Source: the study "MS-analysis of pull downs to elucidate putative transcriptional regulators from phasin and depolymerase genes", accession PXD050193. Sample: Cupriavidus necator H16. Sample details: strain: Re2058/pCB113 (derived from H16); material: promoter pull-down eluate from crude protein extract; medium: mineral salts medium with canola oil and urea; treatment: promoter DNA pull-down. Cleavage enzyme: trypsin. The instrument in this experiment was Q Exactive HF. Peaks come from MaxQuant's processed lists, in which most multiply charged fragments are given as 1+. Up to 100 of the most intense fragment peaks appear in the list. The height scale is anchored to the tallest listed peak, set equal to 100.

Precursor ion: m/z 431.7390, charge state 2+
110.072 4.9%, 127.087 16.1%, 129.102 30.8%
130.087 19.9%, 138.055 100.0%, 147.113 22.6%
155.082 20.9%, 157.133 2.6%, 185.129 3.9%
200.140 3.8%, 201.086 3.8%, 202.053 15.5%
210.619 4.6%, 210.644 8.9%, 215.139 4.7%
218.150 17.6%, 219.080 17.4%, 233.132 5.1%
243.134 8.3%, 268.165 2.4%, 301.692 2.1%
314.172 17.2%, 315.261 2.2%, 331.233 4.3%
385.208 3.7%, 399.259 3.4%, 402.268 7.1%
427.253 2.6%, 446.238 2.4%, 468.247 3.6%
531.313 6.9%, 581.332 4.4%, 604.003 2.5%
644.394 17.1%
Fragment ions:
147.113: y1
218.150: y2
331.233: y3
402.268: y4
531.313: y5
644.394: y6
219.080: b2
129.102: y1-18
130.087: y1-17
200.140: y2-18
155.082: b2-64
268.165: b3-64
468.247: b5-64
581.332: b6-64
314.172: LEA internal
385.208: EALA internal
427.253: LEAL internal
Peptide candidates: {"AM[Oxidation]LEALAK": "99%"}
Theoretical neutral mass: 861.4630 Da; Intensity explained: 51%; Bond coverage: 6 of 7; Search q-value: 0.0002; Source protein: Sec translocon accessory complex subunit YajC (yajC, Q0K732); Measured neutral mass: 861.463 Da